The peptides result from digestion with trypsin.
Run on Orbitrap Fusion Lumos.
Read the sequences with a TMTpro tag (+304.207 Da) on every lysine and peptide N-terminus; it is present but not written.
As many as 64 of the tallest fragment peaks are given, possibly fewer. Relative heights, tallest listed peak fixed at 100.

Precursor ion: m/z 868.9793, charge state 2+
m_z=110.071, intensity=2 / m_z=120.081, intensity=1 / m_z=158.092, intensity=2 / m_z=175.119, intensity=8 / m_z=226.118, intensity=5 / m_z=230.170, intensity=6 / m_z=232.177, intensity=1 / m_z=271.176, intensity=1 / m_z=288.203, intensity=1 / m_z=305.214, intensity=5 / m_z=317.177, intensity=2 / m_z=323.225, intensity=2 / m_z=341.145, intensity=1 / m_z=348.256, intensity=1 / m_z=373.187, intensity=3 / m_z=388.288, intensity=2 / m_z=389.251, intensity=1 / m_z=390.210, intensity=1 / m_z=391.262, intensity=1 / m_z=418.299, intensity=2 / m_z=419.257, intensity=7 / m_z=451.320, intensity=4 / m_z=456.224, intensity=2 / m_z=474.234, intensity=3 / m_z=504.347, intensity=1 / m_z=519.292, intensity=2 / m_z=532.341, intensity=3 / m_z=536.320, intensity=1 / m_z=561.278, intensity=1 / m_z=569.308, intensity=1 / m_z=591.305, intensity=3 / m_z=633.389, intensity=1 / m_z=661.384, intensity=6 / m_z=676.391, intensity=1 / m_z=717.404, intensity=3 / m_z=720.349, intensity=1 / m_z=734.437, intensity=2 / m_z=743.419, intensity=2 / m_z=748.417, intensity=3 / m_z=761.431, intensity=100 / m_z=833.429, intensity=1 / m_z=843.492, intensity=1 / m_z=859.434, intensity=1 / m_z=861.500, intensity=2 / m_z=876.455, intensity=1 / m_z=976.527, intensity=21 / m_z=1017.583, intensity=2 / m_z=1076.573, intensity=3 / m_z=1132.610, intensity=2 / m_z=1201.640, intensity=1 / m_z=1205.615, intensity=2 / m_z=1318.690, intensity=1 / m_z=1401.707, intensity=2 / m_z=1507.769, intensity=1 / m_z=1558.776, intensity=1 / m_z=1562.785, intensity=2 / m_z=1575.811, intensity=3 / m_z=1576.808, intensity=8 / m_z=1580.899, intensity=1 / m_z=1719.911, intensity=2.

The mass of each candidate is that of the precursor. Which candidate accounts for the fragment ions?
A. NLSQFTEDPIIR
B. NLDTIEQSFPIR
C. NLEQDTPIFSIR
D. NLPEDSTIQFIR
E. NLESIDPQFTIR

Final answer: E, NLESIDPQFTIR.

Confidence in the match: 99%
Assignments: 120.081 -> imm(F), 158.092 -> y1-NH3, 175.119 -> y1, 226.118 -> internal PQ, 271.176 -> y2-NH3, 288.203 -> y2, 305.214 -> intact tag, 341.145 -> internal DPQ, 373.187 -> internal PQF, 389.251 -> y3, 391.262 -> a1, 419.257 -> b1, 474.234 -> internal PQFT, 504.347 -> a2, 519.292 -> y4-NH3, 532.341 -> b2, 536.320 -> y4, 633.389 -> a3, 661.384 -> b3, 743.419 -> y6-H2O, 748.417 -> b4, 761.431 -> y6, 843.492 -> b5-H2O, 859.434 -> y7-NH3, 861.500 -> b5, 876.455 -> y7, 976.527 -> b6, 1076.573 -> y9, 1201.640 -> b8, 1205.615 -> y10, 1318.690 -> y11